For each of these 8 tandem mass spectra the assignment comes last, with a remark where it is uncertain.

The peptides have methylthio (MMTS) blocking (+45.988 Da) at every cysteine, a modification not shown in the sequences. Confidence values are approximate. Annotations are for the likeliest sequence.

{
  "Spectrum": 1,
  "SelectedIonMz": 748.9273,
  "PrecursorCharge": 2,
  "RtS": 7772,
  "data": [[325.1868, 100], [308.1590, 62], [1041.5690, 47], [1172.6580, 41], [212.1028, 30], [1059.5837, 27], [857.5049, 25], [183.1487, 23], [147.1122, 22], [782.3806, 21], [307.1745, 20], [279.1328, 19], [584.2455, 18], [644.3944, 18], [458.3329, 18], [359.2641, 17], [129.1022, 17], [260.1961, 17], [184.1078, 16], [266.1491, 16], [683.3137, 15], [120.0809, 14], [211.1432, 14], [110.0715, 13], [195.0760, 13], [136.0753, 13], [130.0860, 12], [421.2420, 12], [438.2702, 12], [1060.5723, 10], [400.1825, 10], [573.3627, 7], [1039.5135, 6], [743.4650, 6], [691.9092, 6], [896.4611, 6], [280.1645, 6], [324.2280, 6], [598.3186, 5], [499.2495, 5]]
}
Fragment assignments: 129.1022 (y1-H2O+), 130.0860 (y1-NH3+), 147.1122 (y1+), 183.1487 (int. PI-CO), 184.1078 (a2+), 195.0760 (b2-NH3+), 211.1432 (int. PI), 212.1028 (b2+), 260.1961 (y2+), 307.1745 (b3-H2O+), 308.1590 (b3-NH3+), 324.2280 (int. PIL), 325.1868 (b3+), 359.2641 (y3+), 400.1825 (int. NVAD), 421.2420 (b4-NH3+), 438.2702 (b4+), 458.3329 (y4+), 573.3627 (y5+), 644.3944 (y6+), 691.9092 (y12++), 743.4650 (y7+), 857.5049 (y8+), 1039.5135 (b9+), 1041.5690 (y9-H2O+), 1059.5837 (y9+), 1172.6580 (y10+)
Candidates:
1. NPILW(ox)NVADVVIK, probable, 90%
Precursor error: +0.1 ppm; Neutral mass: 1495.840 Da

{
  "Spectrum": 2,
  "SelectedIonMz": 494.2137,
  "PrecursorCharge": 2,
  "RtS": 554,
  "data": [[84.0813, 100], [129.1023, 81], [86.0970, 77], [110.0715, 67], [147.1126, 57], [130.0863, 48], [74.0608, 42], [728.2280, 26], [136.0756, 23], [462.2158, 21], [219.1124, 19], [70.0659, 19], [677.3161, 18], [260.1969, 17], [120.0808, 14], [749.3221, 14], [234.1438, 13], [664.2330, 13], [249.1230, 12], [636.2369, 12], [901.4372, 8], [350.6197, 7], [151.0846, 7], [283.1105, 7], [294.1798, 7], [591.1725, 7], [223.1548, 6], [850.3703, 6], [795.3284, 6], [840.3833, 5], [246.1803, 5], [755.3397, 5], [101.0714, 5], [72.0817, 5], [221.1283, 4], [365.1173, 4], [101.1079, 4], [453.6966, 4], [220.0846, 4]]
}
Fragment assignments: 84.0813 (immonium K-NH3), 86.0970 (immonium L/I), 101.1079 (immonium K), 110.0715 (immonium H), 129.1023 (y1-H2O+), 130.0863 (y1-NH3+), 136.0756 (immonium Y), 147.1126 (y1+), 260.1969 (y2+), 283.1105 (a2+), 462.2158 (parent-CH4SO++), 591.1725 (b4+), 664.2330 (b5-CH4SO+), 677.3161 (y5+), 728.2280 (b5+), 840.3833 (y6+)
Candidates:
1. M(ox)YEEHLK + a sodium ion in place of a proton (+21.982 Da) (site open), probable, 90%
Neutral mass: 986.413 Da

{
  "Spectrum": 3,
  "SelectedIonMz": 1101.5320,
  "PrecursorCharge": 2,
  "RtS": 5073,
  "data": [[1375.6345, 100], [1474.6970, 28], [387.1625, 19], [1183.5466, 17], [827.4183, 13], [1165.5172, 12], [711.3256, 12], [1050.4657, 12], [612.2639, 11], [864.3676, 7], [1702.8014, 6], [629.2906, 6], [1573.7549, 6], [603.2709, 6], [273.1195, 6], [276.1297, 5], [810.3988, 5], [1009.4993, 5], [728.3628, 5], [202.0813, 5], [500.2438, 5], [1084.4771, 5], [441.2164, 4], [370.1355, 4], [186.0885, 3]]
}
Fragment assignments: 186.0885 (int. GQ), 202.0813 (b2+), 273.1195 (int. SGQ), 370.1355 (b4-NH3+), 387.1625 (b4+), 500.2438 (b5+), 603.2709 (y6+), 612.2639 (b6-NH3+), 629.2906 (b6+), 711.3256 (b7-NH3+), 728.3628 (b7+), 810.3988 (b8-NH3+), 827.4183 (b8+), 864.3676 (y9+), 1050.4657 (y11+), 1375.6345 (y14+), 1474.6970 (y15+), 1573.7549 (y16+), 1702.8014 (y17+)
Candidates:
1. NSGQIEVVPEVSVSSSHSSVSS, probable, 90%
Precursor error: +2.1 ppm; Neutral mass: 2201.049 Da

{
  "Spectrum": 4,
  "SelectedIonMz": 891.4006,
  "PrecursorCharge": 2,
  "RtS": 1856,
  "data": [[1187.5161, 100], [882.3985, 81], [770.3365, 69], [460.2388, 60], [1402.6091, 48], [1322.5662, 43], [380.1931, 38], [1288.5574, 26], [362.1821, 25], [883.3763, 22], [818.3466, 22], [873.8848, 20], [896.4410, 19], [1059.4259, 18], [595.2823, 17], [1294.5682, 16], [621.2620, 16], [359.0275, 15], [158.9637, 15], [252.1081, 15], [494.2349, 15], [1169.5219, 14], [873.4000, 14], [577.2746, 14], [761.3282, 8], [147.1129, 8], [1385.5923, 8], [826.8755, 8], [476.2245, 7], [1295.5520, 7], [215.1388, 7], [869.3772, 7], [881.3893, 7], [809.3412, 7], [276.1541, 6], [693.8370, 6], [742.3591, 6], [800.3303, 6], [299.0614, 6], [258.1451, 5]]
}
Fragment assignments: 147.1129 (y1+), 215.1388 (a2+), 252.1081 (int. HN), 258.1451 (y2-H2O+), 276.1541 (y2+), 362.1821 (b3-H2O+), 380.1931 (b3+), 460.2388 (y4+), 476.2245 (b4-H2O+), 494.2349 (b4+), 577.2746 (b5-H2O+), 595.2823 (b5+), 761.3282 (y14-H2O++), 770.3365 (y14++), 809.3412 (b15-H2O++), 818.3466 (b15++), 826.8755 (y15++), 882.3985 (parent-H2O++), 1187.5161 (y11+), 1288.5574 (y12+), 1294.5682 (a12+), 1322.5662 (b12+), 1385.5923 (y13-NH3+), 1402.6091 (y13+)
Candidates:
1. ELHNTPYGTASEPSEK and a sodium ion in place of a proton (+21.982 Da), position not fixed by the fragments, probable, 90%
Neutral mass: 1780.787 Da

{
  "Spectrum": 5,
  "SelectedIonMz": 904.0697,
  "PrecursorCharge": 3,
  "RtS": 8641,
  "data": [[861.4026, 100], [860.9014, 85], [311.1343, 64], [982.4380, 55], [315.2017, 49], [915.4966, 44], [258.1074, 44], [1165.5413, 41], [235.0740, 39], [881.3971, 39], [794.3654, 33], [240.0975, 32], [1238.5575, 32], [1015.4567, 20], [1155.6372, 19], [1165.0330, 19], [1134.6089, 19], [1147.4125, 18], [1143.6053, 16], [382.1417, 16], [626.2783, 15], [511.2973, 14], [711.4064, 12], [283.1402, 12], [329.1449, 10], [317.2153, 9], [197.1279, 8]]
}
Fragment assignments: 235.0740 (b2+), 317.2153 (y3+), 382.1417 (b3+), 511.2973 (y5+), 711.4064 (y7+), 915.4966 (y9+), 1015.4567 (y18++), 1143.6053 (y11+), 1147.4125 (b10+), 1165.0330 (y21++), 1165.5413 (y21++ M+1), 1238.5575 (y22++)
Candidates:
1. M(ox)SFGEIEEDAYQEDLGFSLGHLGK with a sodium ion in place of a proton (+21.982 Da) (unlocalised), possible, 40%
Neutral mass: 2709.187 Da

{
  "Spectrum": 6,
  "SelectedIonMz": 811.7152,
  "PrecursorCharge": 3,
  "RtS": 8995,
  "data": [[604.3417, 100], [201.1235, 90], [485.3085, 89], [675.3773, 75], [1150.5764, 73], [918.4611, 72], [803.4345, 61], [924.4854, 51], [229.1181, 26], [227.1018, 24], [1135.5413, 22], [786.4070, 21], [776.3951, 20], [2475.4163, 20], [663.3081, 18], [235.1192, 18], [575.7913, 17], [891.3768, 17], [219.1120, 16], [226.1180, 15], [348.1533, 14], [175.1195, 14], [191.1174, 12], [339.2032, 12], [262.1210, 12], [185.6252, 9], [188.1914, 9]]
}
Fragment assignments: 201.1235 (a2+), 226.1180 (int. PQ), 227.1018 (int. EP), 229.1181 (b2+), 235.1192 (int. PH), 339.2032 (int. PQI), 485.3085 (y4+), 575.7913 (y9++), 663.3081 (b6+), 776.3951 (b7+), 924.4854 (y7+), 1135.5413 (b10+), 1150.5764 (y9+)
Candidates:
1. DIAEPHIPCLM(ox)PEYFEPQIK as its M+1 isotope, probable, 90%
Neutral mass: 2432.124 Da (M+1 peak)

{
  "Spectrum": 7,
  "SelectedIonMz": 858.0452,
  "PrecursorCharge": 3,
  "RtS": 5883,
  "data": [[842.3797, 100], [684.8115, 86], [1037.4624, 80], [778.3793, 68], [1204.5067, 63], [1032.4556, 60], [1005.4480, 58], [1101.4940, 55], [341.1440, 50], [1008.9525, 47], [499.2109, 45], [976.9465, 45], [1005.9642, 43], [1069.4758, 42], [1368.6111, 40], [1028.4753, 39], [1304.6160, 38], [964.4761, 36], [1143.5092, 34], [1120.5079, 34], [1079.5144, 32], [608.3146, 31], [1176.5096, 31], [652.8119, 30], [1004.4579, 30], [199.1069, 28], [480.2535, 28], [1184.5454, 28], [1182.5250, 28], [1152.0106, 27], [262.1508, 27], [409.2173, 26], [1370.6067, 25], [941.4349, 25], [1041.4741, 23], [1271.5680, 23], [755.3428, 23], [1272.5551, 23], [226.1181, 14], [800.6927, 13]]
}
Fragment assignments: 199.1069 (int. PT), 226.1181 (int. AGP), 262.1508 (y2+), 341.1440 (int. PGAD), 409.2173 (y3+), 480.2535 (y4+), 499.2109 (b6+), 608.3146 (y5+), 652.8119 (y13-CH4SO++), 684.8115 (y13++), 755.3428 (y6+), 778.3793 (y7-CH4SO+), 800.6927 (y24+++), 842.3797 (y7+), 941.4349 (y8+), 964.4761 (y9-CH4SO+), 976.9465 (y19-CH4SO++), 1008.9525 (y19++), 1028.4753 (y9+), 1037.4624 (y20++), 1079.5144 (y10-CH4SO+), 1101.4940 (y22++), 1143.5092 (y10+), 1152.0106 (y23++), 1176.5096 (a13+), 1204.5067 (b13+), 1271.5680 (y12+), 1304.6160 (y13-CH4SO+), 1368.6111 (y13+)
Candidates:
1. GDPTGAGPEASLEPGADSVSM(ox)QAFSR with a sodium ion in place of a proton (+21.982 Da); the site is not settled, probable, 90%
Neutral mass: 2571.114 Da

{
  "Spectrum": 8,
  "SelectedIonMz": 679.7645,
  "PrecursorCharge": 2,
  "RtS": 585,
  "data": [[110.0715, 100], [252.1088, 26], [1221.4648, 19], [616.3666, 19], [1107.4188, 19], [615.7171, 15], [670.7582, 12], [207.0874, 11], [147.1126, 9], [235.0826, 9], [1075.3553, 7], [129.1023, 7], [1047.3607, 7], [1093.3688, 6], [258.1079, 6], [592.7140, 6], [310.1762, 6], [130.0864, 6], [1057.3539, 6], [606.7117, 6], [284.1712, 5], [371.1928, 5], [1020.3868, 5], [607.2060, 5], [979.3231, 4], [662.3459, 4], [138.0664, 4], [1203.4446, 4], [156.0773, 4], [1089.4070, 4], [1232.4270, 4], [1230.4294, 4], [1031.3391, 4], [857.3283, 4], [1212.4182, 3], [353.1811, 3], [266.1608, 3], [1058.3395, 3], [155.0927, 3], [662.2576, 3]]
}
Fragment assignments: 110.0715 (immonium H), 129.1023 (y1-H2O+), 130.0864 (y1-NH3+), 147.1126 (y1+), 235.0826 (b2-NH3+), 252.1088 (b2+), 266.1608 (y2-H2O+), 284.1712 (y2+), 606.7117 (b10++), 670.7582 (parent-H2O++), 857.3283 (y7+), 1020.3868 (y8+), 1047.3607 (a9+), 1057.3539 (b9-H2O+), 1058.3395 (b9-NH3+), 1075.3553 (b9+), 1089.4070 (y9-H2O+), 1107.4188 (y9+), 1203.4446 (y10-H2O+), 1212.4182 (b10+), 1221.4648 (y10+)
Candidates:
1. HNSYTCEATHK + a sodium ion in place of a proton (+21.982 Da) (site open), probable, 90%
Neutral mass: 1357.514 Da

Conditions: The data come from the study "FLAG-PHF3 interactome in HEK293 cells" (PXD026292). The specimen is from Homo sapiens. The study identifies PHF3 as a reader of the phosphorylated RNA polymerase II C-terminal domain and a regulator of transcription and mRNA stability. This dataset maps the PHF3 interactome: FLAG-tagged PHF3 was transiently expressed in HEK293T cells and immunoprecipitated with anti-FLAG beads, with empty-vector immunoprecipitations as controls, across several independent experiments. Recorded for this sample: strain: HEK293T; material: cells (anti-FLAG immunoprecipitate); time: 48 h after transfection; extract: glycine eluate, trypsin digest. The proteins underwent trypsin digestion. Recorded with HCD fragmentation (instrument: Q Exactive).